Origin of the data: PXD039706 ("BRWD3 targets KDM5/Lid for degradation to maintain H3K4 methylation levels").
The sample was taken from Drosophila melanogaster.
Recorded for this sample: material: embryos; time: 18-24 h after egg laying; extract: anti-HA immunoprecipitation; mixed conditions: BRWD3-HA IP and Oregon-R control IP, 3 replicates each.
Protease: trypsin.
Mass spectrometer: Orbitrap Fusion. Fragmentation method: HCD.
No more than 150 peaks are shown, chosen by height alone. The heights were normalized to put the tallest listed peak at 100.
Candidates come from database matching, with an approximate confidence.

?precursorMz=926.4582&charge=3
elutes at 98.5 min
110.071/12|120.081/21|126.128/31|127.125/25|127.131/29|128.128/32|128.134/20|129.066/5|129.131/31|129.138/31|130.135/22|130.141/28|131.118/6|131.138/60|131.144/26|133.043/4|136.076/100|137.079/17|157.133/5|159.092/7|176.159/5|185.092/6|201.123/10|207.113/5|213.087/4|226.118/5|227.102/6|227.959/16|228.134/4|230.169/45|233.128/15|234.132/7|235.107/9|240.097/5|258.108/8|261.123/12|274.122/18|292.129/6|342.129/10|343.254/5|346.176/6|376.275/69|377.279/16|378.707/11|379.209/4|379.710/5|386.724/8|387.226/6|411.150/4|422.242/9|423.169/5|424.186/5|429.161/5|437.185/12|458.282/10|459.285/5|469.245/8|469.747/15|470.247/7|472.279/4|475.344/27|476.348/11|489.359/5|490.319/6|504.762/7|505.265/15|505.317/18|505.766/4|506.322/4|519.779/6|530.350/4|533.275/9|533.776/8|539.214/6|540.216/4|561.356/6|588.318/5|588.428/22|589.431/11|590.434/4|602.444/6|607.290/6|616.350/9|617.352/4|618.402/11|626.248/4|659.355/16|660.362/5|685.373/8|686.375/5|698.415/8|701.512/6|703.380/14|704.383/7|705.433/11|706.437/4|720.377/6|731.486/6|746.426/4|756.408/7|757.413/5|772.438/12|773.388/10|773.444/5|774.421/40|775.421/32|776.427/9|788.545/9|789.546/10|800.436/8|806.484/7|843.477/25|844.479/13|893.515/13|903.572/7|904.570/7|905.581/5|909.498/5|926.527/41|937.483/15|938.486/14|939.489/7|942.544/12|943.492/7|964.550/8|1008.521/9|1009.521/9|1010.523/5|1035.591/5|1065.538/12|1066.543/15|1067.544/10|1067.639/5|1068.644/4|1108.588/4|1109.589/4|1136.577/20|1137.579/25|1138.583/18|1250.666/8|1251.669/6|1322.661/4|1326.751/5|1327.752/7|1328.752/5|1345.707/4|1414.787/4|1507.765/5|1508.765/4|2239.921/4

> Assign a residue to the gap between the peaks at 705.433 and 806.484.
A residue mass of 101.048, that of threonine (T), matches the observed gap of 101.051.

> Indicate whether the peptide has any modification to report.
Yep: carbamidomethylation on C2 and a TMT 6/10/11-plex tag on K23.

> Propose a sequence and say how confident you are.
LC[+57.0215]YVALDFEQEMATAAASTSLEK[+229.1629] 99%

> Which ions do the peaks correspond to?
376.275 = y_1+ | 505.317 = y_2+ | 618.402 = y_3+ | 705.433 = y_4+ | 806.484 = y_5+ | 893.515 = y_6+ | 964.550 = y_7+ | 1035.591 = y_8+ | 274.122 = b_2+ | 437.185 = b_3+ | 607.290 = b_5+ | 720.377 = b_6+ | 423.169 = internal C[+57.0215]YV | 120.081 = F immonium | 133.043 = C(cam) immonium | 136.076 = Y immonium | 230.169 = whole tag | 126.128 = reporter | 127.125 = reporter | 127.131 = reporter | 128.128 = reporter | 128.134 = reporter | 129.131 = reporter | 129.138 = reporter | 130.135 = reporter | 130.141 = reporter | 131.138 = reporter | 131.144 = reporter | 137.079 = Y immonium M+1 | 377.279 = y_1+ M+1 | 506.322 = y_2+ M+1 | 706.437 = y_4+ M+1

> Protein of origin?
Actin-87E (Act87E, P10981), residues 217 to 239; it is shared, with other genes numbering 5.

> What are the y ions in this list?
y1, y2, y3, y4, y5, y6, y7 and y8.

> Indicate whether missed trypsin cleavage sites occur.
Zero.

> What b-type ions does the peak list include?
b2, b3, b5 and b6.